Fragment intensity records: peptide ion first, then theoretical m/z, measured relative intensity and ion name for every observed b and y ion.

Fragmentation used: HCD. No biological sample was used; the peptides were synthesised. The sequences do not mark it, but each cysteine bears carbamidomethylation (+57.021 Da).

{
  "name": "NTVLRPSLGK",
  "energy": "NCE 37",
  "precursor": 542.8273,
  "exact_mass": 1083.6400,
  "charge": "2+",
  "mz": [147.113, 204.134, 216.098, 315.166, 317.218, 385.748, 404.250, 428.250, 435.282, 485.806, 501.303, 584.352, 657.404, 768.436, 770.488, 869.557, 881.520, 938.542, 970.604],
  "intensity": [2600, 4700, 4299, 1100, 900, 300, 300, 200, 1300, 2100, 2600, 1400, 2300, 1200, 10000, 8398, 1000, 1400, 1400],
  "label": ["y1", "y2", "b2", "b3", "y3", "y7++", "y4", "b4", "y8++", "y9++", "y5", "b5", "y6", "b7", "y7", "y8", "b8", "b9", "y9"]
}

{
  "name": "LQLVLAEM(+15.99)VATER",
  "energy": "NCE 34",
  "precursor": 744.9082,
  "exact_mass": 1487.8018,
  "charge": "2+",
  "mz": [175.119, 242.150, 304.162, 355.234, 405.209, 454.302, 476.246, 575.315, 722.350, 851.393, 922.430, 1035.514, 1134.582, 1247.666],
  "intensity": [1300, 10000, 400, 4500, 700, 500, 800, 600, 700, 1100, 2600, 2900, 1500, 1600],
  "label": ["y1", "b2", "y2", "b3", "y3", "b4", "y4", "y5", "y6", "y7", "y8", "y9", "y10", "y11"]
}

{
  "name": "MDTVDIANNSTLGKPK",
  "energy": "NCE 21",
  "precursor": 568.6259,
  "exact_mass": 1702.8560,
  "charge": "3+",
  "mz": [244.166, 247.075, 348.122, 429.282, 447.191, 479.769, 515.288, 542.366, 562.218, 571.830, 629.344, 643.414, 675.302, 678.878, 729.402, 786.915],
  "intensity": [400, 4099, 1100, 300, 300, 300, 1000, 300, 200, 1100, 6001, 300, 200, 3000, 10000, 8301],
  "label": ["y2", "b2", "b3", "y4", "b4", "y9++", "y10++", "y5", "b5", "y11++", "y12++", "y6", "b6", "y13++", "y14++", "y15++"]
}

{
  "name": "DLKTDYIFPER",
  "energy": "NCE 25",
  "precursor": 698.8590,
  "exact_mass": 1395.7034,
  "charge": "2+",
  "mz": [175.119, 229.118, 357.213, 401.214, 458.261, 548.283, 573.288, 584.803, 641.346, 661.367, 736.351, 824.430, 849.435, 939.457, 996.504, 1040.505, 1168.600, 1222.599],
  "intensity": [900, 500, 1200, 3401, 1899, 3601, 1600, 10000, 7002, 2000, 800, 2300, 900, 2600, 700, 6602, 600, 200],
  "label": ["y1", "b2", "b3", "y3", "b4", "y4", "b5", "y9++", "y10++", "y5", "b6", "y6", "b7", "y7", "b8", "y8", "y9", "b10"]
}

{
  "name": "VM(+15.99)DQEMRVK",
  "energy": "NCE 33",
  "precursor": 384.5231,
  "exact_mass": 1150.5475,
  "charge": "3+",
  "mz": [147.113, 246.181, 247.111, 267.165, 362.138, 395.716, 402.282, 453.229, 526.747, 533.323, 662.365, 790.424, 905.451],
  "intensity": [10000, 1300, 700, 1400, 800, 1700, 2300, 1600, 1400, 6401, 7900, 3899, 1700],
  "label": ["y1", "y2", "b2", "y4++", "b3", "y6++", "y3", "y7++", "y8++", "y4", "y5", "y6", "y7"]
}

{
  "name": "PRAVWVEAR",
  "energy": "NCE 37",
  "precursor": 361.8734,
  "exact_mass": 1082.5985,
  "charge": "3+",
  "mz": [127.584, 163.103, 175.119, 246.156, 254.161, 305.677, 325.198, 355.211, 375.199, 424.267, 474.267, 610.346, 660.346],
  "intensity": [200, 300, 7002, 10000, 6499, 400, 5298, 300, 8501, 7002, 4199, 2100, 500],
  "label": ["b2++", "b3++", "y1", "y2", "b2", "b5++", "b3", "b6++", "y3", "b4", "y4", "b5", "y5"]
}

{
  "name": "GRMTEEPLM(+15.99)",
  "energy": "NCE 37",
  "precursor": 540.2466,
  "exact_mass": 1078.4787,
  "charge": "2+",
  "mz": [166.053, 214.130, 279.137, 345.170, 352.655, 376.190, 401.182, 446.218, 575.261, 704.303, 801.356, 914.440],
  "intensity": [8799, 400, 1500, 200, 200, 2100, 800, 500, 3000, 10000, 900, 2000],
  "label": ["y1", "b2", "y2", "b3", "b6++", "y3", "b7++", "b4", "b5", "b6", "b7", "b8"]
}

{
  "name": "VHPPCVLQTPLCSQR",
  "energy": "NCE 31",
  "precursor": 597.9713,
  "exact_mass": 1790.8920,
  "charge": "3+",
  "mz": [175.119, 237.135, 296.139, 345.673, 380.692, 390.210, 402.215, 431.216, 550.240, 591.271, 663.324, 690.339, 745.368, 760.377, 778.390, 803.423, 861.425, 931.482, 989.483],
  "intensity": [1100, 3401, 400, 400, 3301, 500, 600, 500, 2900, 600, 1899, 3201, 400, 10000, 1700, 1700, 2900, 900, 1801],
  "label": ["y1", "b2", "b5++", "b6++", "y6++", "y3", "b7++", "y7++", "y4", "b5", "y5", "b6", "b13++", "y6", "y13++", "b7", "y7", "b8", "y8"]
}